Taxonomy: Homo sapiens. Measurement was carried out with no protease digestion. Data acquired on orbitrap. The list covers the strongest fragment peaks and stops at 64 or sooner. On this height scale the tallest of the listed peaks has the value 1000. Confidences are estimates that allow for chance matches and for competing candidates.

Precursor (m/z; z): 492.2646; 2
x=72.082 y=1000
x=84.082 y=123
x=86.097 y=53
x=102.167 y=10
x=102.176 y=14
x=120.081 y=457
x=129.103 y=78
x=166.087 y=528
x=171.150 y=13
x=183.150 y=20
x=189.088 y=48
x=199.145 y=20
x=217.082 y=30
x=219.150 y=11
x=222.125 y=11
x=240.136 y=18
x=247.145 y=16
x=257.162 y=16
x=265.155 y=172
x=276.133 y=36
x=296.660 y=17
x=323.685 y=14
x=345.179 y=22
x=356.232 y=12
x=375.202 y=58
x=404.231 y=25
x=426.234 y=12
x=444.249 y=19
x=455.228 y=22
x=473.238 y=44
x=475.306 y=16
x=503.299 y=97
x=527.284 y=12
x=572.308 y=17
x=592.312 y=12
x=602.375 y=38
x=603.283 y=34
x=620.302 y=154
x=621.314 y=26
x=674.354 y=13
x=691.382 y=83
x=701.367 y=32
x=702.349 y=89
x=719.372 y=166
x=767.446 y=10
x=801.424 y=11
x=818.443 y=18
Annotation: imm. V = 72.082; imm. K-NH3 = 84.082; imm. F = 120.081; y1 = 166.087; internal VV-CO = 171.150; a2 = 189.088; internal VV = 199.145; b2 = 217.082; y2-H2O = 247.145; internal KQ = 257.162; y2 = 265.155; internal QF = 276.133; b3 = 345.179; internal QFV = 375.202; internal KQF = 404.231; b4-H2O = 455.228; b4 = 473.238; internal KQFV = 503.299; a5 = 592.312; b5-NH3 = 603.283; b5 = 620.302; a6 = 691.382; b6-H2O = 701.367; b6-NH3 = 702.349; b6 = 719.372; y6 = 767.446; b7 = 818.443
Candidates:
1) SEKQFVVF, probability 99%
Calculated mass: 982.5124 Da; Mass error: +2.3 ppm; From protein: Dolichyl-diphosphooligosaccharide--protein glycosyltransferase subunit 1 (RPN1, P04843); Protein positions: 149-156; Precursor neutral mass: 982.515 Da; Residues whose order the peaks leave open: S1-E2